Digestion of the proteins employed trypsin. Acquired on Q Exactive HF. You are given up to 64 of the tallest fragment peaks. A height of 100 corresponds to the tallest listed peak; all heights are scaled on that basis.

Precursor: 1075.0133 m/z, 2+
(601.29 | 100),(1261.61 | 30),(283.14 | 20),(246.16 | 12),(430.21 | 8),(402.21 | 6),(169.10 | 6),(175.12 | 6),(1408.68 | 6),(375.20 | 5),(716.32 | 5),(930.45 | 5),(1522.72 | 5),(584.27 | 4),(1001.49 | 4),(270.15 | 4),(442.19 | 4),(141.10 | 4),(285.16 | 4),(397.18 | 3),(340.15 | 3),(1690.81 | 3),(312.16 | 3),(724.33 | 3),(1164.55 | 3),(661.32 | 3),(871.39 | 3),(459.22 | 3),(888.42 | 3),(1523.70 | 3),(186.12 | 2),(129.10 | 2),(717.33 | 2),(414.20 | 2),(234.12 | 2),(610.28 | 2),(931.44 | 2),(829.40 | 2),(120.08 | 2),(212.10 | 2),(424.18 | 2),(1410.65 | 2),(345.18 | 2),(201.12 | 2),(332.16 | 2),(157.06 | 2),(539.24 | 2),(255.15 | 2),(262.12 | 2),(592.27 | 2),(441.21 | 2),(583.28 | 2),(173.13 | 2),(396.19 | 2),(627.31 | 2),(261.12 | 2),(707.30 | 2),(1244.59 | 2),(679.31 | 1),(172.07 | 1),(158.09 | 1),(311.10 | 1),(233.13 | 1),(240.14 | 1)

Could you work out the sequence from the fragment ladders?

At charge 2+, a precursor m/z of 1075.0133 gives a neutral mass of 2148.012 Da.

y series from the C-terminal end, starting value H2O + H+ (19.018):
y1 175.12: +156.10 = R
y2 246.16: +71.04 = A
y3 375.20: +129.04 = E
y5 601.29: +226.09 = perhaps E + P (order unknown)
y6 716.32: +115.03 = D
y7 829.40: +113.08 = L/I
y8 930.45: +101.05 = T
y9 1001.49: +71.04 = A
y10 1164.55: +163.06 = Y
y11 1261.61: +97.06 = P
y12 1408.68: +147.07 = F
y13 1522.72: +114.04 = N
y15 1690.81: +168.09 = perhaps A + P (order unknown)
From the final y ion to the whole peptide (MH+): 458.21 = a gap that this step does not resolve

b ions, from the N-terminus, starting at a proton (1.007):
b ion 345.18: +344.17 = a gap that this step does not resolve
b ion 459.22: +114.04 = N
b ion 627.31: +168.09 = perhaps A + P (order unknown)
b ion 888.42: +261.11 = perhaps F + N (order unknown)

What the steps support is [344.17]N[168.09]NFPYATLD[226.09]EAR; they leave the rest open. L is written for L/I.

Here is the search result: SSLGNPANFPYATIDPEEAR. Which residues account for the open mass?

344.17 Da is SSLG, whose residues add up to 344.170.
168.09 Da is PA, whose residues add up to 168.090.
226.09 Da is PE, whose residues add up to 226.095.
The whole peptide comes to 2148.012 Da, against 2148.012 measured.

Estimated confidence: confident
Ions assigned:
120.08: imm. F
141.10: internal PA-CO
157.06: b2-H2O
158.09: y1-NH3
169.10: internal PA
172.07: internal GN
173.13: internal SL-CO
175.12: y1
201.12: internal SL
212.10: internal NP
233.13: internal PY-CO
234.12: internal NF-CO
246.16: y2
261.12: internal PY
262.12: internal NF
270.15: b3-H2O
283.14: internal NPA
285.16: internal LGN
332.16: internal PYA
345.18: b4
375.20: y3
430.21: internal PANF
441.21: b5-H2O
442.19: b5-NH3
459.22: b5
539.24: b6-NH3
583.28: y5-H2O
584.27: y5-NH3
601.29: y5
610.28: b7-NH3
627.31: b7
661.32: internal PYATID
716.32: y6
724.33: b8-NH3
829.40: y7
871.39: b9-NH3
888.42: b9
930.45: y8
931.44: y17++
1001.49: y9
1164.55: y10
1244.59: y11-NH3
1261.61: y11
1408.68: y12
1522.72: y13
1690.81: y15